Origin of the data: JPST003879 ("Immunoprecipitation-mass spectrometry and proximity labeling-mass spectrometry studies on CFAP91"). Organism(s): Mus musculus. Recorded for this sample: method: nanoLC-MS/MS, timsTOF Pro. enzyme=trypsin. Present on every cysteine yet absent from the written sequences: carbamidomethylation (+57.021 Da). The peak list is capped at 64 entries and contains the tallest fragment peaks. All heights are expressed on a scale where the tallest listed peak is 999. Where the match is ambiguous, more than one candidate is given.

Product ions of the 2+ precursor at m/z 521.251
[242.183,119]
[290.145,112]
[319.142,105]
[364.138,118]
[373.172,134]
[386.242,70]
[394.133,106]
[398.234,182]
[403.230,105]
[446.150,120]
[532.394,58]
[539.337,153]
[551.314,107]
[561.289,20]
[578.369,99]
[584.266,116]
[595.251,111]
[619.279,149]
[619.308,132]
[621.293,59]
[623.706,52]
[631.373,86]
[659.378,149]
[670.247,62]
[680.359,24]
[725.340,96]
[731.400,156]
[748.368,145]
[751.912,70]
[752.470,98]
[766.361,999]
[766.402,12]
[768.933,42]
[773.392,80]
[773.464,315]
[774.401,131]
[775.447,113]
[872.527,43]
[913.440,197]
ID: QFQSQFEK
How sure: good, 90%
Calculated mass: 1040.4927 Da
Share of listed intensity explained: 31%
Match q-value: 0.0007
Measured neutral mass: 1040.487 Da
Order taken from the database: F2-Q5, E7-K8
Ion assignments: 766.36 = b6, 913.44 = y7, 619.28 = b5, 748.37 = y6-H2O, 621.29 = y5-NH3